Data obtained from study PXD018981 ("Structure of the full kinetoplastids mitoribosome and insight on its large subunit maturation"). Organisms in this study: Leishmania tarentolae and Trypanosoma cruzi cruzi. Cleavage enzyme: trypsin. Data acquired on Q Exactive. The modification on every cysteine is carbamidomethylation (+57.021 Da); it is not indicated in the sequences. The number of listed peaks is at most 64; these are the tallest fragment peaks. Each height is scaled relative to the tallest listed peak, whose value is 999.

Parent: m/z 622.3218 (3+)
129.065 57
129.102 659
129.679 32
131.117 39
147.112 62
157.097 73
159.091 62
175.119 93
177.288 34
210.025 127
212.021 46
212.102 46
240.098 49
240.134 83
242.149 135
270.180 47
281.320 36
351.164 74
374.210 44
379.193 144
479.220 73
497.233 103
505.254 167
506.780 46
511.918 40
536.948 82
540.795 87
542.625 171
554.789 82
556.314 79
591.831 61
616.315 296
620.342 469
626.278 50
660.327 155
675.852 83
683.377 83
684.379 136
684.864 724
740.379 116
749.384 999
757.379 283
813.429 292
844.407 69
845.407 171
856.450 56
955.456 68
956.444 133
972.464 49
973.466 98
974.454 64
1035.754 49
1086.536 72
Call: [-17.0265]-QQKEEGAVRVPPAMWR [99%]
PTMs: cyclisation to pyroglutamate on the N-terminus
Calculated mass: 1863.9414 Da
Share of listed intensity explained: 65%
Backbone bonds with an ion: 11 of 15
Order not shown by the fragments: Q1-Q2, P12-W15
Peak assignments:
y13++	749.384
y12++	684.864
y11++	620.342
prec-H2O+++	616.315
y14++	813.429
y6	757.379
y14+++	542.625
b9++	505.254
y5	660.327
y6++	379.193
y13-H2O++	740.379
b4	497.233
y1	175.119
y12-H2O++	675.852
b10++	554.789
y9++	556.314
b3-NH3	351.164
b4-H2O	479.220
W immonium	159.091
y10++	591.831
internal GA	129.065
y7	856.450
b5	626.278
b2	240.098
y8++	506.780
a2	212.102